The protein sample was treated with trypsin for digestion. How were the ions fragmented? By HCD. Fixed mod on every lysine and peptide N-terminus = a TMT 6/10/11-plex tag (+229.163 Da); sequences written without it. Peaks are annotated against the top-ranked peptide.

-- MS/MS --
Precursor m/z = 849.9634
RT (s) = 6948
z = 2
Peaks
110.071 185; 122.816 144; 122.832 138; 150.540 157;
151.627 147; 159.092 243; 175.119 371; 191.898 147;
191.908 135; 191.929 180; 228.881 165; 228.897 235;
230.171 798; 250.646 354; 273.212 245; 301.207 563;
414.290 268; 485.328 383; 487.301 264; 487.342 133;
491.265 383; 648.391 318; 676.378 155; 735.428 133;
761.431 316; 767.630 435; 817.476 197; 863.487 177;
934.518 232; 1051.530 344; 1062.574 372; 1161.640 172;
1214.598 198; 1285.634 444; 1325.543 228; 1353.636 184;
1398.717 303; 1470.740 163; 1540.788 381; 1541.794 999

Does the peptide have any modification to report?
Modifications to report: none.

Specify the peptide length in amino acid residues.
12 residues.

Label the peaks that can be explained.
175.119 is y1 +R; 1051.530 is y8; 1214.598 is y9 +Y; 1285.634 is y10 +A; 1398.717 is y11 +L; 301.207 is b1 +A; 414.290 is b2 +L; 485.328 is b3 +A; 648.391 is b4 +Y; 735.428 is b5 +S; 863.487 is b6 +Q; 934.518 is b7 +A; 1062.574 is b8 +Q; 273.212 is a1; 159.092 is immonium W; 230.171 is whole tag

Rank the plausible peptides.
  ALAYSQAQWLYR	99%

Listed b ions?
b1, b2, b3, b4, b5, b6, b7 and b8.

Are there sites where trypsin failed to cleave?
No site was missed.